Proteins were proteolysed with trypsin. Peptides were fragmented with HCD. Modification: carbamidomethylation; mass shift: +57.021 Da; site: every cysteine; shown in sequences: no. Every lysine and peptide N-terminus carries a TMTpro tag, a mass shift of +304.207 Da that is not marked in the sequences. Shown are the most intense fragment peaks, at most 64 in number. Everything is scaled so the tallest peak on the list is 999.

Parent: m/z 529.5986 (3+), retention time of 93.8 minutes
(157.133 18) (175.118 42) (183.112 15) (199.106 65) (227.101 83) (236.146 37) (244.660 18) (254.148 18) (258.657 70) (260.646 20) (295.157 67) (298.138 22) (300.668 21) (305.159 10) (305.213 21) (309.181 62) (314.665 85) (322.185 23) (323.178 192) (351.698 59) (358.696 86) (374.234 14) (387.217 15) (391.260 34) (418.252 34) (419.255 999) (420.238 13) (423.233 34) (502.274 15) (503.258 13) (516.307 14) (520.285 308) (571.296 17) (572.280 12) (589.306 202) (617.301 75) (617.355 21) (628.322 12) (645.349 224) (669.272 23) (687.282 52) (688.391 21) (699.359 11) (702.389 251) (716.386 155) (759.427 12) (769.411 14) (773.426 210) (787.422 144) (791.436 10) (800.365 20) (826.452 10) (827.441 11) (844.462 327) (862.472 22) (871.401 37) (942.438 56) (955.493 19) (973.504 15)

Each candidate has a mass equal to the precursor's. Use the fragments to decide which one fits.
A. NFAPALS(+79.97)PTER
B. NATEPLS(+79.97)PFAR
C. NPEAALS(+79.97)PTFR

C; NPEAALS(+79.97)PTFR. The matched b and y ions number 3 for A, 2 for B and 14 for C.

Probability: 0.99
Identified fragments:
- 419.255: b1
- 844.462: y8-H3PO4
- 520.285: y4
- 702.389: y6-H3PO4
- 645.349: b3
- 773.426: y7-H3PO4
- 589.306: y5-H3PO4
- 716.386: b4
- 787.422: b5
- 227.101: PE internal
- 295.157: y5-H3PO4²⁺
- 199.106: PT internal
- 351.698: y6-H3PO4²⁺
- 942.438: y8
- 687.282: y5
- 175.118: y1
- 871.401: y7
- 423.233: y3
- 391.260: a1
- 322.185: y2
- 669.272: y5-H2O
- 298.138: PEA internal
- 688.391: a4
- 617.355: a3
- 305.213: whole tag
- 260.646: y4²⁺
- 800.365: y6
- 387.217: y7-H3PO4²⁺
- 502.274: y4-H2O
- 973.504: y9-H3PO4
- 769.411: b5-H2O
- 516.307: b2
- 503.258: y4-NH3
- 759.427: a5
- 628.322: b3-NH3
- 699.359: b4-NH3
- 305.159: y2-NH3